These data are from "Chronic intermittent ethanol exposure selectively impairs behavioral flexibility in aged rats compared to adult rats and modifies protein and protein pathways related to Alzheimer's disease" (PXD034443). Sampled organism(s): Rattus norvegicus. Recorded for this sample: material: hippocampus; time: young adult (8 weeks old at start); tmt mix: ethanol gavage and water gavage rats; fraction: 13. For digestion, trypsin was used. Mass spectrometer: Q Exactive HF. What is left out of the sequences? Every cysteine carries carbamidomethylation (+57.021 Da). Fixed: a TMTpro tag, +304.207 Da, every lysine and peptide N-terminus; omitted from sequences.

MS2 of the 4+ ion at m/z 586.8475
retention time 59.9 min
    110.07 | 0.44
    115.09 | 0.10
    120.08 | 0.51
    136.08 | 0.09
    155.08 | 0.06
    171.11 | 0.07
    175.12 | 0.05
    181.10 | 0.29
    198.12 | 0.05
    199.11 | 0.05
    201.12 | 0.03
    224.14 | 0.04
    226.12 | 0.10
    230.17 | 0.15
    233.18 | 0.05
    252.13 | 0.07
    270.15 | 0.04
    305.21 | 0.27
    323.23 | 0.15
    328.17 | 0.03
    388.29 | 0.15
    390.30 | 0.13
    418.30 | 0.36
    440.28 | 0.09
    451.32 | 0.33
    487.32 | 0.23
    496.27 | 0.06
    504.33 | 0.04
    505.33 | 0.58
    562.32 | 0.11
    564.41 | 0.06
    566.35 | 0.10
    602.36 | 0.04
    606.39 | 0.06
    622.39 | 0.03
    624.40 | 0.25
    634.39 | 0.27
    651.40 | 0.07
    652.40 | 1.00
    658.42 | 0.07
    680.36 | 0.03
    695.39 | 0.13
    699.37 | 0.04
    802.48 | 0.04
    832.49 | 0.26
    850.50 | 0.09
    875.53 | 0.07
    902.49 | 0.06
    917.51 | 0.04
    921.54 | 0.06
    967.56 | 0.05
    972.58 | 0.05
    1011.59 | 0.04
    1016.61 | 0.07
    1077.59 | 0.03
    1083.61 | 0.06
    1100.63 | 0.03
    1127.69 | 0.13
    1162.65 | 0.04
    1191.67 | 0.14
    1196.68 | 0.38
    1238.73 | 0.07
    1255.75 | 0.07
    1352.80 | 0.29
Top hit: ISFPTAAPQKEDK, 0.99
PTMs: only the fixed ones | Chemical formula: C88[13C]21H177N19[15N]6O30 | Calculated mass: 2343.3620 Da | Precursor error: -0.5 ppm | Matched intensity: 66% | Bonds covered: 11 of 12 | Species: Rattus norvegicus | Precursor neutral mass: 2343.361 Da
Interpreted peaks: 120.08 = Imm-F, 171.11 = int(PT-CO), 181.10 = int(PT-H2O), 198.12 = int(PQ-CO), 199.11 = int(PT), 226.12 = int(PQ), 252.13 = int(PTA-H2O), 270.15 = int(PTA), 305.21 = whole tag, 390.30 = a1, 418.30 = b1, 451.32 = y1, 487.32 = b2-H2O, 505.33 = b2, 566.35 = y2, 624.40 = a3, 634.39 = b3-H2O, 652.40 = b3, 658.42 = int(PQK), 695.39 = y3, 832.49 = b5-H2O, 850.50 = b5, 902.49 = int(PQKED), 921.54 = b6, 1127.69 = y4, 1238.73 = y5-NH3, 1255.75 = y5, 1352.80 = y6